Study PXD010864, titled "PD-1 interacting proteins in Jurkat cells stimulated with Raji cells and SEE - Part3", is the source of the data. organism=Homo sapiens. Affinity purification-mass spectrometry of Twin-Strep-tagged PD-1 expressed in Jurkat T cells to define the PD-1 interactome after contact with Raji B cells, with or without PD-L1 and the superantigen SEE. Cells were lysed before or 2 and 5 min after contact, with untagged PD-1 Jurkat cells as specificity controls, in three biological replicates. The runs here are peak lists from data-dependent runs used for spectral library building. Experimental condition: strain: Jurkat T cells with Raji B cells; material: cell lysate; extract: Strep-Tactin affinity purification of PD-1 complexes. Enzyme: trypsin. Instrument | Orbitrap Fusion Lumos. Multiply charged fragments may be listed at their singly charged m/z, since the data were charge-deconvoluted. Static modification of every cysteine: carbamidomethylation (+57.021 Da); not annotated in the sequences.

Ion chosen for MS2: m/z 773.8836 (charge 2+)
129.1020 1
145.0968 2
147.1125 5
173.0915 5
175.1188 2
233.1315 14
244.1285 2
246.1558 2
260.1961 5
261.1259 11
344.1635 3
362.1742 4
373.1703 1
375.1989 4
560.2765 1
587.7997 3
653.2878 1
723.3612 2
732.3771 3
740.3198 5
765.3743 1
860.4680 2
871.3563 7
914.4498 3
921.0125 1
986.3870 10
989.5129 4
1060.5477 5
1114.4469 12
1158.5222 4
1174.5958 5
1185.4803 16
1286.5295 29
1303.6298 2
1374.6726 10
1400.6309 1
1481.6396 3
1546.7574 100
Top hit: TAAENAEKVEDELK (0.99)
Modified residues: none; Molecular formula: C64H107N17O27; Calculated monoisotopic mass: 1545.7522 Da; Error: +0.3 ppm; Intensity explained: 57%; Backbone bonds with an ion: 12 of 13; Observed mass: 1545.753 Da
Identified fragments: 147.1125 y1; 260.1961 y2; 732.3771 y6; 860.4680 y7; 989.5129 y8; 1060.5477 y9; 1174.5958 y10; 587.7997 y10(2+); 1303.6298 y11; 1374.6726 y12; 723.3612 y13(2+); 173.0915 b2; 244.1285 b3; 373.1703 b4; 914.4498 b9; 1158.5222 b11; 129.1020 y1-H2O; 145.0968 a2; 765.3743 p-NH3(2+); 1546.7574 p